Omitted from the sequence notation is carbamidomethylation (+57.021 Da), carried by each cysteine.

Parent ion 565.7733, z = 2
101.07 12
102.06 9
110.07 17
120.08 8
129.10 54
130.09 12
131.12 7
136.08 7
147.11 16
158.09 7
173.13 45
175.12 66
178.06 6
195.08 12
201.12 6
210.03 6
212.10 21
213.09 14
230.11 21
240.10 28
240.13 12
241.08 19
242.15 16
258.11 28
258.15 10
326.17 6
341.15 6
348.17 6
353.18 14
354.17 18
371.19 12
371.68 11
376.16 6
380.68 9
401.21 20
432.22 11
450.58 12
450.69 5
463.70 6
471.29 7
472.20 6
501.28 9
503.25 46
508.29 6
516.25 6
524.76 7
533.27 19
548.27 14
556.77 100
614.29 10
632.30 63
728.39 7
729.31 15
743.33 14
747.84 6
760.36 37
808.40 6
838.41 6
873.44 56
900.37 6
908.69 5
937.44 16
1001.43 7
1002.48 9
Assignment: QELQEAQER
Conf.: near certain
Molecular formula: C45H75N15O19; Explained intensity: 57%; Bonds covered: 7 of 8; Taxon: Mus musculus; Measured neutral mass: 1129.532 Da; Order not shown by the fragments: Q7-E8
Identified fragments: 101.07 = a1, 102.06 = Imm-E, 158.09 = y1-NH3, 175.12 = y1, 230.11 = a2, 240.10 = b2-H2O, 241.08 = b2-NH3, 242.15 = int LQ, 258.11 = b2, 353.18 = b3-H2O, 354.17 = b3-NH3, 371.19 = b3, 371.68 = y6-H2O(2+), 380.68 = y6(2+), 432.22 = y3, 503.25 = y4, 556.77 = p-H2O(2+), 614.29 = y5-H2O, 632.30 = y5, 743.33 = y6-NH3, 760.36 = y6, 873.44 = y7, 1002.48 = y8

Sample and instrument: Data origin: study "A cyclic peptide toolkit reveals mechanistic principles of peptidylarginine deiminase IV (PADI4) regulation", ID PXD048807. The sample was taken from Mus musculus. enzyme=trypsin. The instrument in this experiment was Q Exactive; ions were fragmented by HCD.